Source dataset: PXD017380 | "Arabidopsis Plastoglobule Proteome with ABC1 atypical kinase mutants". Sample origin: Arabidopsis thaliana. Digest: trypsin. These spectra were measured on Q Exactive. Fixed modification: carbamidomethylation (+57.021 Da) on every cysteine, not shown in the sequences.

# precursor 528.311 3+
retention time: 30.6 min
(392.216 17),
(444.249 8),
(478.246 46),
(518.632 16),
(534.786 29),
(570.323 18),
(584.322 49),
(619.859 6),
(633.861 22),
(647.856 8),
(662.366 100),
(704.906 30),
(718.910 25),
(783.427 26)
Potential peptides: {"MRERPIGDLVVGLK": "high, 99%"}
Mods: none
Elemental formula: C69H123N21O19S
Intensity explained: 79%
Bond coverage: 7 of 13
Measured neutral mass: 1581.911 Da
Stretches of unproven order: M1-I6, G7-D8
Annotation: 662.366 (b12++), 584.322 (b10++), 478.246 (b8++), 534.786 (b9++), 783.427 (b6), 718.910 (b13++), 633.861 (b11++), 392.216 (b6++)